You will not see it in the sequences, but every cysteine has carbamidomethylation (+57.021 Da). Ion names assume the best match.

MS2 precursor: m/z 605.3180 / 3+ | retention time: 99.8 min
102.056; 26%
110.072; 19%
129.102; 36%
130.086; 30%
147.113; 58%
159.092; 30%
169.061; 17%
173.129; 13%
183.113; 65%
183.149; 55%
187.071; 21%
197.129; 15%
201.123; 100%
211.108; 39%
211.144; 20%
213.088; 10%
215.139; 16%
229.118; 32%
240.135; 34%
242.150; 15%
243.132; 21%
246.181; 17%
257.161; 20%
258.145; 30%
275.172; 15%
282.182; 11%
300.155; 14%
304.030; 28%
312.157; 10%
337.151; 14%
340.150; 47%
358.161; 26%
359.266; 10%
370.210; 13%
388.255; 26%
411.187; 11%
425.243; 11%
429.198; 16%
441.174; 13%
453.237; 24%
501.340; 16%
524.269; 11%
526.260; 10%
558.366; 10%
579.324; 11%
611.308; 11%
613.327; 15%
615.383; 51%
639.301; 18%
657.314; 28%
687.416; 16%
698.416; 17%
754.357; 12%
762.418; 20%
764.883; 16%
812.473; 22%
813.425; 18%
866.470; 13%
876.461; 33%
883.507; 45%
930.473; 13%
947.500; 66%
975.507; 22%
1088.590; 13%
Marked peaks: 147.113 (y1), 246.181 (y2), 359.266 (y3), 558.366 (y5), 615.383 (y6), 762.418 (y7), 876.461 (y8), 947.500 (y9), 579.324 (y11++), 229.118 (b2), 358.161 (b3), 657.314 (b6), 754.357 (b7), 129.102 (y1-H2O), 130.086 (y1-NH3), 698.416 (y7-CH4SO), 930.473 (y9-NH3), 211.108 (b2-H2O), 340.150 (b3-H2O), 453.237 (b4-H2O), 524.269 (b5-H2O), 639.301 (b6-H2O), 102.056 (a1), 201.123 (a2), 183.149 (int PI-CO), 211.144 (int PI), 213.088 (int DP), 215.139 (int EL-CO), 242.150 (int QL), 243.132 (int EL), 282.182 (int PIA), 300.155 (int LAD), 370.210 (int GAQL), 429.198 (int ELAD)
Candidates, best first:
1. EVELADPIANM(ox)GAQLVK 99%
Modifications: oxidation on M11
Explained intensity: 60%
Bonds covered: 12 of 16
Source protein: Chaperonin GroEL (groEL, A0AAI8QI73)
Residues: 58-74
Neutral mass: 1812.932 Da
Residues the ladder does not order: E1-V2, L4-D6, A13-Q14
Likely co-fragmented peptide: EGVDSTHLCQWLLQK [z=3] - 187.071 (b2), 275.172 (y2), 388.255 (y3), 501.340 (y4), 687.416 (y5), 975.507 (y7), 1088.590 (y8)

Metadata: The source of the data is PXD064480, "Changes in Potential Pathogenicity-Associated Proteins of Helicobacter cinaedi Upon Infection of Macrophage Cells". The biological source of the sample is Helicobacter cinaedi CCUG 18818 = ATCC BAA-847. Proteome of Helicobacter cinaedi strain BAA-847 was profiled under standard culture conditions and after 24 h infection of M1-type macrophages derived from donor blood, to find proteins linked to pathogenicity and foam cell formation. The sample: strain: ATCC BAA-847. The digest was prepared with trypsin. MS used: Q Exactive HF.